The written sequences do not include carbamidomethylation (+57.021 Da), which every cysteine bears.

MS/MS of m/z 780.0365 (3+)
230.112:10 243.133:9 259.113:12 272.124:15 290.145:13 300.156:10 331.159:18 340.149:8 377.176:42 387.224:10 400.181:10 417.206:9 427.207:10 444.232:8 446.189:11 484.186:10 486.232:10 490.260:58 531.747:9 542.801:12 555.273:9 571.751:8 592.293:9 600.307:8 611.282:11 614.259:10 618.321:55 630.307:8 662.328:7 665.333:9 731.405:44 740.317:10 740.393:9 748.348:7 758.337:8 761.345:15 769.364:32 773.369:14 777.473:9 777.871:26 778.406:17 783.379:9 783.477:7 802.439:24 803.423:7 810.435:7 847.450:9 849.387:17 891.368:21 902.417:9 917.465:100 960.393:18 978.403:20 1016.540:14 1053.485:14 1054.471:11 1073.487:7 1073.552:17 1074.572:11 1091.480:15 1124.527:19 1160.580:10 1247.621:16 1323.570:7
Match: SAATSSN[+0.9840]GVDSLSSGVDALQISDR
Reliability: 95%
Modified residues: deamidation on N7
Formula: C93H156N28O42
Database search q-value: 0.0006
Taxon: Arabidopsis thaliana
Measured neutral mass: 2337.088 Da
Order not fixed by the main ion series: S1-A3, S5-D10, D23-R24
Ion assignments: 290.145 y2, 377.176 y3, 490.260 y4, 618.321 y5, 731.405 y6, 802.439 y7, 917.465 y8, 1016.540 y9, 1073.552 y10, 1160.580 y11, 1247.621 y12, 230.112 b3, 331.159 b4, 891.368 b10, 978.403 b11, 1091.480 b12, 600.307 y5-18, 773.369 y15-17(2+), 400.181 b5-18, 758.337 b9-18, 960.393 b11-18, 272.124 int. N[+0.9840]GV, 300.156 int. DAL

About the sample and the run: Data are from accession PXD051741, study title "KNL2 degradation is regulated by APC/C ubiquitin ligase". Organism of origin: Arabidopsis thaliana. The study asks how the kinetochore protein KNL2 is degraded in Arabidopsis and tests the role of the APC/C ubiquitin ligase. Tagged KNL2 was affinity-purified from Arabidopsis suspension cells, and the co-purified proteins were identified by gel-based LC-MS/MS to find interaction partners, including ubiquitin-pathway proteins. Sample details: extract: IgG bead affinity purification, in-gel tryptic digest. Proteins were digested with trypsin. Data acquired on maXis.